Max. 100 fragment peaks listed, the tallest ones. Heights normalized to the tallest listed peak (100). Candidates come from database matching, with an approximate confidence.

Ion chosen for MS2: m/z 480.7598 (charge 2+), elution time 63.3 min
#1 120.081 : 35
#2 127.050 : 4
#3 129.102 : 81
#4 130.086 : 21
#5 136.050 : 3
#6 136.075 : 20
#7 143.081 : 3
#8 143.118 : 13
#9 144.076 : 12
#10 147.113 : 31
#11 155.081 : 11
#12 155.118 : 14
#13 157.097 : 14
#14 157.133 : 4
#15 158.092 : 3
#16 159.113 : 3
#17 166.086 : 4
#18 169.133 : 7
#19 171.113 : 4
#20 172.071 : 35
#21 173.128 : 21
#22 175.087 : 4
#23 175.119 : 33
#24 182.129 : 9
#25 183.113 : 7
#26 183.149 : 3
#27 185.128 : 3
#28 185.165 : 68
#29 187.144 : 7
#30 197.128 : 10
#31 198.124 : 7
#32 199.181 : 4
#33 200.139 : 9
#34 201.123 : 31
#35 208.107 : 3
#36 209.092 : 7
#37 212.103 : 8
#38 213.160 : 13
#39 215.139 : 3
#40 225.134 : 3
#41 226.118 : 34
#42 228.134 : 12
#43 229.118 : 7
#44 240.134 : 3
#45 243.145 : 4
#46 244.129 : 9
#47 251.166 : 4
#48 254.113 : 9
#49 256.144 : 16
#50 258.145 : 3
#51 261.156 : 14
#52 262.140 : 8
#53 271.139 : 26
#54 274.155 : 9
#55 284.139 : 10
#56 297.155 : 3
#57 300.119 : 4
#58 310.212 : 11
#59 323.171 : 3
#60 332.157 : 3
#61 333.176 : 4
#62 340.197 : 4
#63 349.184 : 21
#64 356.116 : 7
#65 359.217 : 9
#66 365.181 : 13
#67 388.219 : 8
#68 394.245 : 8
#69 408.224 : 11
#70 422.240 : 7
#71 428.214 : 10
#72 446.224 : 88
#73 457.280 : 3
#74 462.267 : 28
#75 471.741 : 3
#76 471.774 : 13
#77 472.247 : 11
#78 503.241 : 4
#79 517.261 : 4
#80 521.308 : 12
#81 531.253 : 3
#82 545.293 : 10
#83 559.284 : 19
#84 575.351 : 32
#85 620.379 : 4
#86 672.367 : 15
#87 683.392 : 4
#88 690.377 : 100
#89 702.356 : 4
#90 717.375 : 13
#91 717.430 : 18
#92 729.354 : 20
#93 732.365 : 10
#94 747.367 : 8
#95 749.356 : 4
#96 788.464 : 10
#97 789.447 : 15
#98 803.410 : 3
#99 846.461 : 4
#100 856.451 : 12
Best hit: NGVDLLSSR
Reliability: 99%
Elemental formula: C39H69N13O15
Calculated mass: 959.5036 Da
Mass error: +1.5 ppm
Matched intensity: 26%
Neutral mass: 959.505 Da
Peak annotations: 144.076 a2; 158.092 y1-NH3; 172.071 b2; 175.119 y1; 243.145 a3; 254.113 b3-NH3; 271.139 b3; 332.157 y3-NH3; 349.184 y3; 462.267 y4; 472.247 p-NH3++; 575.351 y5; 672.367 y6-H2O; 690.377 y6; 789.447 y7; 846.461 y8

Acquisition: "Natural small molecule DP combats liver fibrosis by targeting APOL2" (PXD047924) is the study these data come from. organism=Homo sapiens. Recorded for this sample: strain: LX-2; material: hepatic stellate cells (live-cell labeling); comparison: 10 µM DP-PT probe versus no-probe control. Protease for the digest: trypsin. Instrument used: Q Exactive. Fragmentation used: HCD.